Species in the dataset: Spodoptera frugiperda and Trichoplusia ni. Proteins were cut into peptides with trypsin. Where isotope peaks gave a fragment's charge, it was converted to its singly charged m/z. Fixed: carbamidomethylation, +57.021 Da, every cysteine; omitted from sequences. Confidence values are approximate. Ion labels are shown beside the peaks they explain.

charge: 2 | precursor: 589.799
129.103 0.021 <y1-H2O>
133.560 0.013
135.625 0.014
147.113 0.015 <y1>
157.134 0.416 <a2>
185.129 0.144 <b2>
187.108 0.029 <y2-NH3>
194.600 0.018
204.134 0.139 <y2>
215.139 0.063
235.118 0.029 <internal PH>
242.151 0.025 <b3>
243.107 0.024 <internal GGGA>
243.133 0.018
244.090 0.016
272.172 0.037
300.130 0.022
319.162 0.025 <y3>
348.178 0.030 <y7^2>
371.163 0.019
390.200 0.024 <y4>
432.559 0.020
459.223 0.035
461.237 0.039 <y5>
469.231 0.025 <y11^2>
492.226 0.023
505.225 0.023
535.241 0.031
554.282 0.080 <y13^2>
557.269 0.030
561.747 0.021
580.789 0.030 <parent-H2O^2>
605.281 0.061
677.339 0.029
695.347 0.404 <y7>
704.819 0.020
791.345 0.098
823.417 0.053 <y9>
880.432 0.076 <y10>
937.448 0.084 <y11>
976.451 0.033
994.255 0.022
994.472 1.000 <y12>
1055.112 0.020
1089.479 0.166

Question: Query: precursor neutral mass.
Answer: In daltons, 1177.583, from (m/z − 1.00728) × 2.

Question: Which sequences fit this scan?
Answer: ALGGGGAPHAAN(deam)GK
Conf.: near certain

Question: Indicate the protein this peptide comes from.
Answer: Atlastin-like isoform X1 (LOC113504803, A0A7E5WQM7, Trichoplusia ni), residues 575 to 588 (not unique: other genes encoding it, 1).

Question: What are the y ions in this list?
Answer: y1, y2, y3, y4, y5, y7, y9, y10, y11, y12 and y13.

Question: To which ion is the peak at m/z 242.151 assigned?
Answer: m/z 242.151 is b3: the first 3 residues (ALG), charge 1+.

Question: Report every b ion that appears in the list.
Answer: b2 and b3.